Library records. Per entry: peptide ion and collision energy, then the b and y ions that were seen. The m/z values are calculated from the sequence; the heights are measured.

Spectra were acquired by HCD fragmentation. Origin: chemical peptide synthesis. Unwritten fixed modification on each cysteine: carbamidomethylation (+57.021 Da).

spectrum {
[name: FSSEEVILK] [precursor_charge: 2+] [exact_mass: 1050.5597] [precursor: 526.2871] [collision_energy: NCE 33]
"质荷比","相对强度","归属"
"147.113","250","y1"
"235.108","380","b2"
"260.197","370","y2"
"373.281","360","y3"
"409.237","20","y7(2+)"
"472.349","190","y4"
"580.225","20","b5"
"601.392","280","y5"
"679.293","20","b6"
"730.435","200","y6"
"817.467","999","y7"
"904.499","829","y8"
}

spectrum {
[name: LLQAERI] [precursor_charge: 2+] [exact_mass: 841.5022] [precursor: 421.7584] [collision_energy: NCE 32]
"质荷比","相对强度","归属"
"132.102","30","y1"
"227.175","90","b2"
"288.203","90","y2"
"308.674","10","y5(2+)"
"355.234","10","b3"
"365.216","20","y6(2+)"
"417.246","60","y3"
"488.283","390","y4"
"616.341","999","y5"
"711.415","20","b6"
"729.425","240","y6"
}

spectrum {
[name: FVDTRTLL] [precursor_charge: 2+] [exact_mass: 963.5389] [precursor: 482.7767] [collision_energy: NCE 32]
"质荷比","相对强度","归属"
"132.102","60","y1"
"247.144","80","b2"
"502.335","20","y4"
"603.382","480","y5"
"619.320","20","b5"
"718.409","999","y6"
"720.367","40","b6"
"817.478","190","y7"
"833.452","40","b7"
}

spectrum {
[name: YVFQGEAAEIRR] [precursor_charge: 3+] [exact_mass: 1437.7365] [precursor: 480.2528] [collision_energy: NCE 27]
"质荷比","相对强度","归属"
"175.119","20","y1"
"263.139","90","b2"
"358.214","20","y6(2+)"
"451.246","160","y8(2+)"
"515.275","140","y9(2+)"
"588.810","999","y10(2+)"
"638.344","130","y11(2+)"
}

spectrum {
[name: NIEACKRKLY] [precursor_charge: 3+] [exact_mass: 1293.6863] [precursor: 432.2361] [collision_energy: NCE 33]
"质荷比","相对强度","归属"
"182.081","999","y1"
"228.134","80","b2"
"295.165","410","y2"
"423.260","130","y3"
"434.247","180","y6(2+)"
"469.766","549","y7(2+)"
"534.287","799","y8(2+)"
"579.361","110","y4"
"590.829","160","y9(2+)"
"707.456","140","y5"
"867.487","160","y6"
"938.524","80","y7"
}

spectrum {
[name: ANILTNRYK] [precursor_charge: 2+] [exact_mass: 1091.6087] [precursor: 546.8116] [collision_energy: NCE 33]
"质荷比","相对强度","归属"
"147.113","160","y1"
"186.087","869","b2"
"299.171","300","b3"
"310.176","20","y2"
"341.188","20","y5(2+)"
"397.730","50","y6(2+)"
"412.255","20","b4"
"454.272","130","y7(2+)"
"466.277","30","y3"
"511.293","80","y8(2+)"
"580.320","170","y4"
"681.368","909","y5"
"783.447","30","b7"
"794.452","999","y6"
"907.536","300","y7"
"946.510","30","b8"
"1021.579","20","y8"
}

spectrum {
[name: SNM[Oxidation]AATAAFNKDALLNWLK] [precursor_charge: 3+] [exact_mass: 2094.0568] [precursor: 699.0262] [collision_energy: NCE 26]
"质荷比","相对强度","归属"
"147.113","50","y1"
"202.082","260","b2"
"260.197","30","y2"
"349.118","220","b3"
"420.155","110","b4"
"446.276","30","y3"
"491.192","50","b5"
"550.827","30","y9(2+)"
"560.319","70","y4"
"607.848","60","y10(2+)"
"655.296","20","b13(2+)"
"673.403","100","y5"
"681.382","100","y11(2+)"
"716.901","170","y12(2+)"
"752.420","230","y13(2+)"
"786.487","70","y6"
"802.943","599","y14(2+)"
"838.462","809","y15(2+)"
"857.524","70","y7"
"873.981","999","y16(2+)"
"947.498","599","y17(2+)"
"972.551","120","y8"
"1100.646","20","y9"
"1214.689","20","y10"
}

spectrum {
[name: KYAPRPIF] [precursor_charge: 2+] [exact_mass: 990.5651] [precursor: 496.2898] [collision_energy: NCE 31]
"质荷比","相对强度","归属"
"166.086","30","y1"
"292.166","60","b2"
"315.192","10","y5(2+)"
"363.203","50","b3"
"376.223","50","y3"
"413.750","20","b7(2+)"
"532.324","30","y4"
"616.357","10","b5"
"629.377","450","y5"
"700.414","859","y6"
"826.493","10","b7"
"863.477","999","y7"
}